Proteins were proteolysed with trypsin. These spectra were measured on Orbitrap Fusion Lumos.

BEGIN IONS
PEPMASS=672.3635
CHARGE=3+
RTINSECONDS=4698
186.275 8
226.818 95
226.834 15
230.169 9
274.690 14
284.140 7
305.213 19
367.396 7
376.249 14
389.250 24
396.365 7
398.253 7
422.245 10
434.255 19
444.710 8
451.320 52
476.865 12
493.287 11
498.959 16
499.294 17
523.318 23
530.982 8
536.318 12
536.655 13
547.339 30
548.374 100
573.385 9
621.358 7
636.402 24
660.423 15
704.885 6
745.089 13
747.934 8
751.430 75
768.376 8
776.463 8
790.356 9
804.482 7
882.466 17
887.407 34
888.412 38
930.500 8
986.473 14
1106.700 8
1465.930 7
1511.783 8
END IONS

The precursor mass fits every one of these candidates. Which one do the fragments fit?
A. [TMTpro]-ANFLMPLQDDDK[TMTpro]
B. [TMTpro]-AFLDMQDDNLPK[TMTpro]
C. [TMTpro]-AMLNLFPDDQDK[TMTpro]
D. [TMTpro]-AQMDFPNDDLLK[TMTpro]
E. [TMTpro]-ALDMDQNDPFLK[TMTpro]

[TMTpro]-AFLDMQDDNLPK[TMTpro], option B. Tally of matched b and y ions: 2 for A, 8 for B, 2 for C, 3 for D and 2 for E.

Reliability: 99%
Fragment assignments: [(451.32, "y1 +K[TMTpro]"), (548.37, "y2 +P"), (274.69, "y2++"), (376.25, "b1 +[TMTpro]-A"), (523.32, "b2 +F"), (636.40, "b3 +L"), (751.43, "b4 +D"), (882.47, "b5 +M"), (305.21, "intact tag")]